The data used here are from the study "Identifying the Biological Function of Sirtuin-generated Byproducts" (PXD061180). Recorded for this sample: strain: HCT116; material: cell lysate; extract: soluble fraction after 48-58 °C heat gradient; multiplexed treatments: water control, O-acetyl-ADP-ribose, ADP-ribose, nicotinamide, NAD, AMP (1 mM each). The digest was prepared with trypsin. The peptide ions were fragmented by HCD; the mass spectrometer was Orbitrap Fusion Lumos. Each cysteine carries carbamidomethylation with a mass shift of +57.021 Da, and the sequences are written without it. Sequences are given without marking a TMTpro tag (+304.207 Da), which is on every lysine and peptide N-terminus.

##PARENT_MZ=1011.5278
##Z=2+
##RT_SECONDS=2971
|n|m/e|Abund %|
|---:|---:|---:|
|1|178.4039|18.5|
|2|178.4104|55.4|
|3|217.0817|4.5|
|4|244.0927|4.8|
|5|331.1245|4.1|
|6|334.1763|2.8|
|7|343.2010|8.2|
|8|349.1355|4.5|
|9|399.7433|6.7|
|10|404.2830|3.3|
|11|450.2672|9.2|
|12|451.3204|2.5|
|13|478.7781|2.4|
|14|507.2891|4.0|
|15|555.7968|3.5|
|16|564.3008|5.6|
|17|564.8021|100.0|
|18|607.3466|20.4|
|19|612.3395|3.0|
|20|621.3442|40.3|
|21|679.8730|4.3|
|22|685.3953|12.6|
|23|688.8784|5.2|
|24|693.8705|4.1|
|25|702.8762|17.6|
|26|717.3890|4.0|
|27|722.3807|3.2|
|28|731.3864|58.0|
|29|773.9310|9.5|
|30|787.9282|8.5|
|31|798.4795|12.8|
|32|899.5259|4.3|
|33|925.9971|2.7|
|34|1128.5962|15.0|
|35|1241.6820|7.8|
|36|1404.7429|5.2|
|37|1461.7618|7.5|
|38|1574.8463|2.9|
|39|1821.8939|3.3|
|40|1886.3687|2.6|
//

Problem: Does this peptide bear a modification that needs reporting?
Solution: No, none to report.

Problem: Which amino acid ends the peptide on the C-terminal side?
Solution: N = asparagine.

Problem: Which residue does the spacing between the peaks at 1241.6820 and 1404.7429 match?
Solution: gap=163.0609; residue=tyrosine (Y); residue mass=163.0633

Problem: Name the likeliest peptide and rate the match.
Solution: VGSHITGGDIYGIVSEN
Estimated confidence: 99%

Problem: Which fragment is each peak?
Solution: 217.08 [internal-SE]; 244.09 [y2-H2O+]; 331.12 [y3-H2O+]; 334.18 [internal-IYG]; 349.14 [y3+]; 404.28 [b1+]; 507.29 [b8++]; 555.80 [b9-H2O++]; 564.80 [b9++]; 612.34 [b10-H2O++]; 621.34 [b10++]; 685.40 [b4+]; 693.87 [b11-H2O++]; 702.88 [b11++]; 722.38 [b12-H2O++]; 731.39 [b12++]; 787.93 [b13++]; 798.48 [b5+]; 899.53 [b6+]; 1128.60 [b9+]; 1241.68 [b10+]; 1404.74 [b11+]; 1461.76 [b12+]; 1574.85 [b13+]

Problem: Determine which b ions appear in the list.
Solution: b1, b4, b5, b6, b8, b9, b10, b11, b12 and b13.

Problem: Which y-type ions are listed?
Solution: y3.

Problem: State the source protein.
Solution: V-type proton ATPase catalytic subunit A (ATP6V1A, P38606), residues 143 to 159.